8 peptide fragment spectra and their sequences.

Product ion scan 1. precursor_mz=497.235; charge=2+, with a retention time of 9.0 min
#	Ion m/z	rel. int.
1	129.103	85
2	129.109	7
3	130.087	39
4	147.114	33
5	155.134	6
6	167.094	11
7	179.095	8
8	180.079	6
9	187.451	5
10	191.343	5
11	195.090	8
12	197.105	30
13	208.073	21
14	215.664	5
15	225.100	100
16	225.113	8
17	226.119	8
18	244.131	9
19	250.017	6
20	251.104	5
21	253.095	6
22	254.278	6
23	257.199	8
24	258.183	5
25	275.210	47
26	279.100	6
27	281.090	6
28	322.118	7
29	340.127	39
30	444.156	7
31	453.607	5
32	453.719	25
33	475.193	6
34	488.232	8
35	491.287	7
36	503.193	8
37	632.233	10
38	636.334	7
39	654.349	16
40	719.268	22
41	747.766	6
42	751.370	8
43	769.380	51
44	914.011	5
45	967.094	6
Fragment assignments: 129.10 -> y1-H2O; 130.09 -> y1-NH3; 147.11 -> y1; 197.11 -> a2; 225.10 -> b2; 244.13 -> int. DK; 251.10 -> int. DY-CO; 253.10 -> int. HD; 257.20 -> y2-H2O; 258.18 -> y2-NH3; 275.21 -> y2; 279.10 -> int. DY; 322.12 -> b3-H2O; 340.13 -> b3; 453.72 -> y7++; 475.19 -> a4; 488.23 -> precursor-H2O++; 491.29 -> y4; 503.19 -> b4; 636.33 -> y5-H2O; 654.35 -> y5; 719.27 -> b6; 751.37 -> y6-H2O; 769.38 -> y6
Best match: SHDYTDKK
Confidence: 99%
Other candidates: none
Backbone bonds with an ion: 6 of 7 | Measured neutral mass: 992.455 Da | Order taken from the database: T5-D6

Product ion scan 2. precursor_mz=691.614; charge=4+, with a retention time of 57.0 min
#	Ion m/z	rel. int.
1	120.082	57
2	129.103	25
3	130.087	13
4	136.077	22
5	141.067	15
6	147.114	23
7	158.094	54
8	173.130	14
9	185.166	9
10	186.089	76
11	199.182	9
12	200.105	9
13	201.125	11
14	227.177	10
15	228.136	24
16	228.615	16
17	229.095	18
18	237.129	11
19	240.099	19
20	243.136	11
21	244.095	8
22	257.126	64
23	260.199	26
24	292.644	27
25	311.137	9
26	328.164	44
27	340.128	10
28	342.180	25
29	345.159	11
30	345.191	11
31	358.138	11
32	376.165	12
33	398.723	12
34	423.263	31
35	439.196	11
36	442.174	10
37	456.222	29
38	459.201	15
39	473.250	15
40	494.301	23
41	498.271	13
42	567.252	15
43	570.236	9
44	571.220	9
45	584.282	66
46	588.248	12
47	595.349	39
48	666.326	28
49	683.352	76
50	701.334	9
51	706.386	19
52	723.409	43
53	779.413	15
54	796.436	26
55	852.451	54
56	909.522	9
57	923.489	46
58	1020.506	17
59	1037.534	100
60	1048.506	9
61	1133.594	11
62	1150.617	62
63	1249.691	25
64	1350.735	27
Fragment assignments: 120.08 -> F immonium; 129.10 -> y1-H2O; 130.09 -> y1-NH3; 136.08 -> Y immonium; 147.11 -> y1; 158.09 -> a2; 173.13 -> int. TV-CO; 186.09 -> b2; 199.18 -> int. LL-CO; 200.11 -> int. AQ; 201.13 -> int. TV; 227.18 -> int. LL; 228.14 -> int. QV; 229.10 -> int. NN; 240.10 -> b3-NH3; 243.14 -> int. LE; 244.10 -> int. EN; 257.13 -> b3; 260.20 -> y2; 311.14 -> b4-NH3; 328.16 -> b4; 340.13 -> int. ENN-H2O; 342.18 -> int. AAAQ; 358.14 -> int. ENN; 376.17 -> int. NNF; 423.26 -> y3; 439.20 -> b5-NH3; 456.22 -> b5; 494.30 -> y4; 567.25 -> b6-NH3; 584.28 -> b6; 595.35 -> y5; 666.33 -> b7-NH3; 683.35 -> b7; 706.39 -> y6-NH3; 723.41 -> y6; 779.41 -> b8-NH3; 796.44 -> b8; 852.45 -> y7; 909.52 -> b9; 923.49 -> y8; 1020.51 -> y9-NH3; 1037.53 -> y9; 1133.59 -> y10-NH3; 1150.62 -> y10; 1249.69 -> y11; 1350.74 -> y12
Best match: NAAAQQVLLENNFTVINAEQTAYLK
Confidence: 99%
Other candidates: none
Backbone bonds with an ion: 20 of 24 | Measured neutral mass: 2762.427 Da | Order taken from the database: N1-A2, E10-F13

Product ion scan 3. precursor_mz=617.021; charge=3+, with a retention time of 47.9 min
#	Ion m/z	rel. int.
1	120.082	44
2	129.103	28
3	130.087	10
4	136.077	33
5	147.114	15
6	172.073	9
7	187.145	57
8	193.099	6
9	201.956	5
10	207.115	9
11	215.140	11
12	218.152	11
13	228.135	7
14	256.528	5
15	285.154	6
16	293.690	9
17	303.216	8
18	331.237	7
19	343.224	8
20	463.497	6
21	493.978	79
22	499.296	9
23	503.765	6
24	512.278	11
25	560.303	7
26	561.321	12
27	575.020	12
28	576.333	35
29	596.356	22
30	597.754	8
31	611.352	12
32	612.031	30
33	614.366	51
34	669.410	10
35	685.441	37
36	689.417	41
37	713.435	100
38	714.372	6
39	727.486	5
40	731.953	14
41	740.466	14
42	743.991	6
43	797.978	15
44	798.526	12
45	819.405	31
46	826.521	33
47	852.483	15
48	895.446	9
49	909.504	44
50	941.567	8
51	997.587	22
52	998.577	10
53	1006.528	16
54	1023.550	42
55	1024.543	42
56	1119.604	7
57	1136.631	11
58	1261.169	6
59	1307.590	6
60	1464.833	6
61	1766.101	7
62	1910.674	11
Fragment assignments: 129.10 -> y1-H2O; 130.09 -> y1-NH3; 136.08 -> Y immonium; 147.11 -> y1; 172.07 -> int. NG; 228.14 -> int. LN; 303.22 -> y2; 499.30 -> b10++; 503.77 -> y8-NH3++; 512.28 -> y8++; 560.30 -> y9-NH3++; 576.33 -> y4; 596.36 -> b6-H2O; 611.35 -> precursor-NH3+++; 614.37 -> b6; 685.44 -> a7; 689.42 -> y5; 713.44 -> b7; 798.53 -> a8; 826.52 -> b8; 852.48 -> y6; 909.50 -> y7; 997.59 -> b10; 1006.53 -> y8-NH3; 1023.55 -> y8; 1119.60 -> y9-NH3; 1136.63 -> y9
Best match: SRLVGTVLNGYLC[+57.0215]LRK
Confidence: 99%
Other candidates: none
Backbone bonds with an ion: 9 of 15 | Measured neutral mass: 1848.041 Da | Order taken from the database: S1-T6, C13-L14

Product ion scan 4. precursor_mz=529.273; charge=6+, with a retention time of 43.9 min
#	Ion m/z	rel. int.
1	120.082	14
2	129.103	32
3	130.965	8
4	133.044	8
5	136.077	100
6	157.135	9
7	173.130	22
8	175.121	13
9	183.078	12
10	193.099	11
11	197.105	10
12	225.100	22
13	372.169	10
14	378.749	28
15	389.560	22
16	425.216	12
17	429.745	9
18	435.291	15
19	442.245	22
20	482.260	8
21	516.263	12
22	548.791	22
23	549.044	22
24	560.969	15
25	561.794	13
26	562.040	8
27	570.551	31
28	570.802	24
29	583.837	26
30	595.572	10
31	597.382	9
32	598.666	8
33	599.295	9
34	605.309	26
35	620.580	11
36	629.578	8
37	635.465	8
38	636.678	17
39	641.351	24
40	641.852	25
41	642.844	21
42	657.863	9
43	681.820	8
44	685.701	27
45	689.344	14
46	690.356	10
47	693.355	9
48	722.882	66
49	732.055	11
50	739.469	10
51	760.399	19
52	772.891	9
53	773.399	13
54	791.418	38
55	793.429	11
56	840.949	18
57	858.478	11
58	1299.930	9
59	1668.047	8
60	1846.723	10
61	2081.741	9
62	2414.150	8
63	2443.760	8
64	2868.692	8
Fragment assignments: 120.08 -> F immonium; 133.04 -> C(cam) immonium; 136.08 -> Y immonium; 175.12 -> y1; 197.11 -> int. SH-CO; 225.10 -> int. SH; 372.17 -> int. SHF; 378.75 -> y7++; 389.56 -> y10+++; 425.22 -> b4-NH3; 435.29 -> y8++; 442.25 -> b4; 482.26 -> y12+++; 560.97 -> y14+++; 583.84 -> y10++; 598.67 -> y15+++; 605.31 -> b5; 636.68 -> y16+++; 641.35 -> y11++; 641.85 -> y11++ 13C; 685.70 -> y17+++; 689.34 -> b12++; 722.88 -> y12++; 739.47 -> y7-NH3; 760.40 -> y19+++; 791.42 -> y13++; 793.43 -> y20+++; 840.95 -> y14++
Best match: KQQGYSTVSHFNIVHYDC[+57.0215]HLAAVRLAR
Confidence: 99%
Other candidates: none
Backbone bonds with an ion: 15 of 26 | Measured neutral mass: 3169.594 Da | Order taken from the database: K1-G4, S6-T7, S9-H10, C18-H19, A21-A26

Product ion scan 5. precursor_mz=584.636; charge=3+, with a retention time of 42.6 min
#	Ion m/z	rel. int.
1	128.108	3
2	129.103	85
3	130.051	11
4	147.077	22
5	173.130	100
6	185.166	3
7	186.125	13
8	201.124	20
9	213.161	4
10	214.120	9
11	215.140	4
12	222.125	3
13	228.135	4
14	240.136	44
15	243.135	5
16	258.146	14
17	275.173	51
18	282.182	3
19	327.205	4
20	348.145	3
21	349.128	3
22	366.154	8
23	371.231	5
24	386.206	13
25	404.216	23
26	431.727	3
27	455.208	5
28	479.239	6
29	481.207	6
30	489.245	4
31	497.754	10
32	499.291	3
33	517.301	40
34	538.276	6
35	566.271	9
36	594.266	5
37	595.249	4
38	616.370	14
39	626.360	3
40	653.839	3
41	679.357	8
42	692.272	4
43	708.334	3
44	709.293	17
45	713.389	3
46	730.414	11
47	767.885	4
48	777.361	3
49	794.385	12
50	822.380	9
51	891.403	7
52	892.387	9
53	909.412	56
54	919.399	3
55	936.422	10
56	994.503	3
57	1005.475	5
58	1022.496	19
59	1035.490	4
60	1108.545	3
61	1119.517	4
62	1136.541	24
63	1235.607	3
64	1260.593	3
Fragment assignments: 130.05 -> y1-NH3; 147.08 -> y1; 173.13 -> a2; 185.17 -> int. VL-CO; 186.13 -> int. NV-CO; 201.12 -> b2; 213.16 -> int. VL; 214.12 -> int. NV; 215.14 -> int. LE-CO; 228.14 -> int. LN; 243.14 -> int. LE; 258.15 -> y2-NH3; 275.17 -> y2; 327.21 -> int. LNV; 366.15 -> int. NNH; 371.23 -> int. LEK; 386.21 -> y3-H2O; 404.22 -> y3; 455.21 -> b8++; 479.24 -> int. LNNH; 481.21 -> int. HLDD; 499.29 -> y4-H2O; 517.30 -> y4; 538.28 -> a5; 566.27 -> b5; 616.37 -> y5; 653.84 -> y11-NH3++; 679.36 -> b6; 713.39 -> y6-NH3; 730.41 -> y6; 767.89 -> y13-NH3++; 777.36 -> b7-NH3; 794.39 -> b7; 891.40 -> b8-H2O; 892.39 -> b8-NH3; 909.41 -> b8; 994.50 -> a9; 1005.48 -> b9-NH3; 1022.50 -> b9; 1108.55 -> a10; 1119.52 -> b10-NH3; 1136.54 -> b10; 1235.61 -> b11
Best match: SLNNHLDDLNVLEKQ
Confidence: 99%
Other candidates: none
Backbone bonds with an ion: 11 of 14 | Measured neutral mass: 1750.886 Da | Order taken from the database: S1-L2, N3-H5

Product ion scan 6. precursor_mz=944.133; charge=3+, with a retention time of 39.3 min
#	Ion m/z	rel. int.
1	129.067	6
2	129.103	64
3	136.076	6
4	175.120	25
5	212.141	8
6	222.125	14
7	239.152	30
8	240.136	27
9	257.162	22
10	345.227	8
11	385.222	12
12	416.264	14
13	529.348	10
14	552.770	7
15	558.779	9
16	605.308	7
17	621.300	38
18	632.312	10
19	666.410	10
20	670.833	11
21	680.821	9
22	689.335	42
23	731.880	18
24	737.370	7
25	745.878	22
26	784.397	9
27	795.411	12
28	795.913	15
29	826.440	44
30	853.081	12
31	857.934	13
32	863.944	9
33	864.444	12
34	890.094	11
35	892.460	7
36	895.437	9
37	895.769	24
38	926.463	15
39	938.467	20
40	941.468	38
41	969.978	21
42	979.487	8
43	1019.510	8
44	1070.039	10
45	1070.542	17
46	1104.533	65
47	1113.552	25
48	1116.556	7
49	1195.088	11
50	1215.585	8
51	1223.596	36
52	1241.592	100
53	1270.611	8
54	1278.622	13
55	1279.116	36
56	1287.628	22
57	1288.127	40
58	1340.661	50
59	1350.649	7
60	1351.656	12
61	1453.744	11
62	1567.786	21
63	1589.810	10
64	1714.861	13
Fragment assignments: 136.08 -> Y immonium; 175.12 -> y1; 239.15 -> b2-H2O; 240.14 -> b2-NH3; 257.16 -> b2; 345.23 -> y3; 385.22 -> b3; 416.26 -> y4; 529.35 -> y5; 552.77 -> y9++; 558.78 -> b10++; 605.31 -> b5; 621.30 -> y10++; 632.31 -> b11++; 666.41 -> y6; 670.83 -> y11++; 680.82 -> b12-NH3++; 689.34 -> b12++; 737.37 -> b13-NH3++; 745.88 -> b13++; 784.40 -> y13++; 795.41 -> b14++; 795.91 -> b14++ 13C; 826.44 -> y7; 857.93 -> y14++; 863.94 -> b15++; 864.44 -> b15++ 13C; 892.46 -> b8; 926.46 -> y15++; 938.47 -> precursor-NH3+++; 941.47 -> y8; 969.98 -> y16++; 979.49 -> b9; 1019.51 -> y17++; 1070.04 -> y18++; 1070.54 -> y18++ 13C; 1104.53 -> y9; 1113.55 -> y19++; 1116.56 -> b10; 1195.09 -> y20++; 1223.60 -> y21++; 1241.59 -> y10; 1270.61 -> b22-NH3++; 1278.62 -> y22-H2O++; 1279.12 -> b22++; 1287.63 -> y22++; 1288.13 -> y22++ 13C; 1340.66 -> y11; 1351.66 -> y23++; 1453.74 -> y12; 1567.79 -> y13; 1589.81 -> b14; 1714.86 -> y14
Best match: KQQGYSTVSHFNIVHYDC[+57.0215]HLAAVR
Confidence: 99%
Other candidates: none
Backbone bonds with an ion: 23 of 23 | Measured neutral mass: 2829.377 Da | Order taken from the database: none

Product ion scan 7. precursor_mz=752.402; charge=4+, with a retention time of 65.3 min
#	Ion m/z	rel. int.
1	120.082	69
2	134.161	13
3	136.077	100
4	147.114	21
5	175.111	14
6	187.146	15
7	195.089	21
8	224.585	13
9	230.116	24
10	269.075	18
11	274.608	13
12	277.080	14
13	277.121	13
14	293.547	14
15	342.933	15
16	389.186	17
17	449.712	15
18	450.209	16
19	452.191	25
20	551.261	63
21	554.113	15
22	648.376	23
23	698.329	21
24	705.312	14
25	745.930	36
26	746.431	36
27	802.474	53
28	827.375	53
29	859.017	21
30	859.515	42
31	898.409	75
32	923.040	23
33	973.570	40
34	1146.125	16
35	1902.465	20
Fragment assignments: 120.08 -> F immonium; 136.08 -> Y immonium; 147.11 -> y1; 195.09 -> b2; 230.12 -> int. TQ; 277.12 -> int. FE; 389.19 -> int. PYQ; 449.71 -> b9++; 452.19 -> b5; 551.26 -> b6; 648.38 -> y5; 698.33 -> b7; 745.93 -> y12++; 746.43 -> y12++ 13C; 802.47 -> y13++; 827.38 -> b8; 859.02 -> y14++; 859.52 -> y14++ 13C; 898.41 -> b9; 923.04 -> y15++; 973.57 -> y16++; 1146.13 -> y19-H2O++
Best match: GHAADVFEAYTQLLTEMVLRLPYQIK
Confidence: 99%
Other candidates: none
Backbone bonds with an ion: 13 of 25 | Measured neutral mass: 3005.579 Da | Order taken from the database: G1-H2, A3-D5, T15-L21, P22-I25

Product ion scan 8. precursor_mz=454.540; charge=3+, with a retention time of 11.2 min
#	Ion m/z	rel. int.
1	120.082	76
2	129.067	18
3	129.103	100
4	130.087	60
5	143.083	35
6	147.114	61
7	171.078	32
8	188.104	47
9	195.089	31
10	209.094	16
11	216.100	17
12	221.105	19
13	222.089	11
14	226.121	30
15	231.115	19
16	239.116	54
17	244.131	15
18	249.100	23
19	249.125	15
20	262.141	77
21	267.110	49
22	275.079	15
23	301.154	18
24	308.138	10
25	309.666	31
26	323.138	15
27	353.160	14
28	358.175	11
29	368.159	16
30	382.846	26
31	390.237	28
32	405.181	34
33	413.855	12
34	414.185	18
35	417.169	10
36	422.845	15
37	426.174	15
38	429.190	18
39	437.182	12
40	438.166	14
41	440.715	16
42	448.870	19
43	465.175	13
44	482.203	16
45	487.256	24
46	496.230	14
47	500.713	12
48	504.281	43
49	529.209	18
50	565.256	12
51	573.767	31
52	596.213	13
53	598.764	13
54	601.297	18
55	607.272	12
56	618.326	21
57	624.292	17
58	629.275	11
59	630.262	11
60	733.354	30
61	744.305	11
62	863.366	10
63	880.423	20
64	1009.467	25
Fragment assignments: 120.08 -> F immonium; 129.10 -> y1-H2O; 130.09 -> y1-NH3; 147.11 -> y1; 188.10 -> a2; 216.10 -> b2; 221.11 -> int. TH-H2O; 239.12 -> int. TH; 244.13 -> y2-H2O; 249.10 -> int. HE-H2O; 262.14 -> y2; 267.11 -> int. HE; 301.15 -> y5-NH3++; 309.67 -> y5++; 353.16 -> b3; 358.18 -> y6-H2O++; 368.16 -> int. THE; 382.85 -> y9+++; 390.24 -> y3; 440.72 -> y7++; 448.87 -> precursor-NH3+++; 465.18 -> b4-NH3; 482.20 -> b4; 487.26 -> y4-NH3; 496.23 -> y8-H2O++; 504.28 -> y4; 529.21 -> int. HEFD; 565.26 -> y9-NH3++; 573.77 -> y9++; 601.30 -> y5-NH3; 618.33 -> y5; 624.29 -> y10++; 629.28 -> b5; 733.35 -> y6; 744.31 -> b6; 880.42 -> y7; 1009.47 -> y8
Best match: NTHEFDNNKDK
Confidence: 99%
Other candidates: none
Backbone bonds with an ion: 10 of 10 | Measured neutral mass: 1360.598 Da | Order taken from the database: none

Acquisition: enzyme=trypsin. For these measurements the instrument was Orbitrap Exploris 480 and fragmentation was done by HCD.